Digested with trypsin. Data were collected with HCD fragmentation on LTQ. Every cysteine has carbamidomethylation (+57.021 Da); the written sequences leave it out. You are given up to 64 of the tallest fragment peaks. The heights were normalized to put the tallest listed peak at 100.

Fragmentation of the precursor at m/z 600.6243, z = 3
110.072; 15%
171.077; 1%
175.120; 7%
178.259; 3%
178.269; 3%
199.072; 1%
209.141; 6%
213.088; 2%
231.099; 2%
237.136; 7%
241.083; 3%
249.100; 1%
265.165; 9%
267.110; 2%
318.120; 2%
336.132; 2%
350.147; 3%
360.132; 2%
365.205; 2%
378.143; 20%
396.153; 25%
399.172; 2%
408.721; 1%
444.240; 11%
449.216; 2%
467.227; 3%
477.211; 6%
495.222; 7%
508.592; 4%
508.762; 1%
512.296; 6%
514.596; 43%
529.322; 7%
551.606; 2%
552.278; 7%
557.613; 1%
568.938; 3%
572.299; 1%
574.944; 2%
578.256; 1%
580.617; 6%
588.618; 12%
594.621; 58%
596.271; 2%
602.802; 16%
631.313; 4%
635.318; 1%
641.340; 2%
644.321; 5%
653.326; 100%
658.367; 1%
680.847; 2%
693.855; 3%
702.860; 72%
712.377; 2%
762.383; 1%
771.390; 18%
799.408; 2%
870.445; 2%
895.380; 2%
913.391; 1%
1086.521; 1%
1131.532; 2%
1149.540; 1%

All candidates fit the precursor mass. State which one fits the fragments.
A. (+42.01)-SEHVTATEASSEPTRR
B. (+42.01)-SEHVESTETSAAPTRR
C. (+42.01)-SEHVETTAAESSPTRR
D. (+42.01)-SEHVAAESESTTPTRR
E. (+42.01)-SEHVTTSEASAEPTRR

E, which is (+42.01)-SEHVTTSEASAEPTRR.

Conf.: 99%
Peak identities:
175.120 → y1
529.322 → y4
265.165 → y4^2
658.367 → y5
365.205 → y6^2
408.721 → y7^2
444.240 → y8^2
508.762 → y9^2
552.278 → y10^2
602.802 → y11^2
653.326 → y12^2
702.860 → y13^2
771.390 → y14^2
514.596 → y14^3
557.613 → y15^3
396.153 → b3
495.222 → b4
596.271 → b5
913.391 → b8
512.296 → y4-17
641.340 → y5-17
712.377 → y6-17
799.408 → y7-17
870.445 → y8-17
1086.521 → y10-17
644.321 → y12-18^2
693.855 → y13-18^2
762.383 → y14-18^2
241.083 → b2-18
378.143 → b3-18
477.211 → b4-18
578.256 → b5-18
895.380 → b8-18
231.099 → a2
467.227 → a4
594.621 → prec-18^3
209.141 → internal HV-28
237.136 → internal HV
249.100 → internal EH-18
267.110 → internal EH
110.072 → imm(H)